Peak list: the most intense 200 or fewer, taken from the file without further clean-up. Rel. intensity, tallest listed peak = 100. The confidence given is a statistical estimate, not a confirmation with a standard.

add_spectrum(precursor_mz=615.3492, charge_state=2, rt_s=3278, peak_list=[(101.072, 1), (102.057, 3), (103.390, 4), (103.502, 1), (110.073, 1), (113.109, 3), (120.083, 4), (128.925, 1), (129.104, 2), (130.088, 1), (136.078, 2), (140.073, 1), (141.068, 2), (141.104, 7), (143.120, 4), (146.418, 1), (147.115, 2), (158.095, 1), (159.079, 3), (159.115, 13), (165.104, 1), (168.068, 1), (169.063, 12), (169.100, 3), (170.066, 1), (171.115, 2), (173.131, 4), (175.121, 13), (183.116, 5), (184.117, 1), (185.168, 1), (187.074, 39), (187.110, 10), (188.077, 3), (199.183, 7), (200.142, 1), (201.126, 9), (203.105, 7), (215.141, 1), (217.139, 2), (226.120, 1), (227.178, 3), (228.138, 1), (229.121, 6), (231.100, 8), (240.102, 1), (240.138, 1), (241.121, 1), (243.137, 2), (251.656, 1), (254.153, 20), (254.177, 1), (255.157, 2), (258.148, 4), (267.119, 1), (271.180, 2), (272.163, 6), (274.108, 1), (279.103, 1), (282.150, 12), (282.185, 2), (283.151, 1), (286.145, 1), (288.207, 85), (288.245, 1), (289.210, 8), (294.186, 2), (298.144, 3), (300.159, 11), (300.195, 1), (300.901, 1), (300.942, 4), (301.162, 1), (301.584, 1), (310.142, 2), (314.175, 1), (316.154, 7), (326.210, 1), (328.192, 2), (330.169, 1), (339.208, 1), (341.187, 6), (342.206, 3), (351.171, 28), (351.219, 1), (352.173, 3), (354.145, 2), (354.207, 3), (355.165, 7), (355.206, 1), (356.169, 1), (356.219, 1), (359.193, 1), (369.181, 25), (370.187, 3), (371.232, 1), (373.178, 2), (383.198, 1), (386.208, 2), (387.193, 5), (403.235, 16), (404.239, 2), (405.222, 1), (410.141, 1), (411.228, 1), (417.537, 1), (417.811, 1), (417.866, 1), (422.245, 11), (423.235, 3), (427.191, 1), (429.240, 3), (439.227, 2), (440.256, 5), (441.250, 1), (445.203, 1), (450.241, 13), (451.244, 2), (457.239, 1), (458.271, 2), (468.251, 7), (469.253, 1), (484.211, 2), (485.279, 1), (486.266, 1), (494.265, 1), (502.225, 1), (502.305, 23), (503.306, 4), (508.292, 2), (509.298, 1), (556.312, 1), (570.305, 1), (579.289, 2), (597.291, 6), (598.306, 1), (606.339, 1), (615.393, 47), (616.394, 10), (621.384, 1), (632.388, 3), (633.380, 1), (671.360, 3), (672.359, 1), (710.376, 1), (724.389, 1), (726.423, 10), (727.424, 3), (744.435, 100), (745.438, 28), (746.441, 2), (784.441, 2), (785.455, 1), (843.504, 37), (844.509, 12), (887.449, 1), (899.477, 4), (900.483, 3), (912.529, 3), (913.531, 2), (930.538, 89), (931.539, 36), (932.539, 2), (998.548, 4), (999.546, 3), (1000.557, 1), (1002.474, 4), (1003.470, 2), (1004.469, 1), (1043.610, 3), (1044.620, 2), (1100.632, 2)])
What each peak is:
| m/z | ion |
|---|---|
| 175.121 | y1 |
| 288.207 | y2 |
| 403.235 | y3 |
| 502.305 | y4 |
| 744.435 | y6 |
| 843.504 | y7 |
| 930.538 | y8 |
| 187.074 | b2 |
| 300.159 | b3 |
| 387.193 | b4 |
| 486.266 | b5 |
| 158.095 | y1-NH3 |
| 271.180 | y2-NH3 |
| 386.208 | y3-NH3 |
| 485.279 | y4-NH3 |
| 726.423 | y6-H2O |
| 912.529 | y8-H2O |
| 169.063 | b2-H2O |
| 282.150 | b3-H2O |
| 369.181 | b4-H2O |
| 468.251 | b5-H2O |
| 597.291 | b6-H2O |
| 710.376 | b7-H2O |
| 102.057 | a1 |
| 159.079 | a2 |
| 272.163 | a3 |
| 606.339 | prec-H2O++ |
| 143.120 | GI-CO internal |
| 159.115 | SV-CO internal |
| 169.100 | SV-H2O internal |
| 171.115 | GI internal |
| 173.131 | IS-CO internal |
| 183.116 | IS-H2O internal |
| 187.110 | SV internal |
| 201.126 | IS internal |
| 215.141 | EI-CO internal |
| 229.121 | VE internal |
| 240.138 | GIS-H2O internal |
| 243.137 | EI internal |
| 258.148 | GIS internal |
| 282.185 | ISV-H2O internal |
| 298.144 | SVE-H2O internal |
| 300.195 | ISV internal |
| 316.154 | SVE internal |
| 328.192 | IVD internal |
| 429.240 | ISVE internal |
| 170.066 | b2-H2O 13C |
| 184.117 | IS-H2O internal 13C |
| 188.077 | b2 13C |
| 283.151 | b3-H2O 13C |
| 289.210 | y2 13C |
| 370.187 | b4-H2O 13C |
| 404.239 | y3 13C |
| 469.253 | b5-H2O 13C |
| 503.306 | y4 13C |
| 727.424 | y6-H2O 13C |
| 745.438 | y6 13C |
| 746.441 | y6 13C2 |
| 844.509 | y7 13C |
| 913.531 | y8-H2O 13C |
| 931.539 | y8 13C |
| 932.539 | y8 13C2 |
Peptide: EGISVEIVDLR
Confidence: 99%
Other possibilities: none
Modifications: none
Molecular formula: C53H92N14O19
Error: +14.2 ppm
Bond coverage: 8 of 10
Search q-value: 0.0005
Neutral mass: 1228.684 Da
Order not shown by the fragments: E1-G2, E6-I7
Likely co-fragmented peptide: IIDYMVAEFK, charge 2, m/z 614.83; its peaks: y1 147.115, b2 227.178, y2 294.186, b3 342.206, y4 494.265, y7 887.449, y8 1002.474

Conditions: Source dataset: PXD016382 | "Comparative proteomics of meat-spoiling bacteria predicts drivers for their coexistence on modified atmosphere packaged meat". Recorded for this sample: material: bacterial cells; medium: meat simulation medium; time: exponential growth phase. Digestion was done with trypsin. The measurements used Q Exactive HF-X as the mass spectrometer and HCD for fragmentation.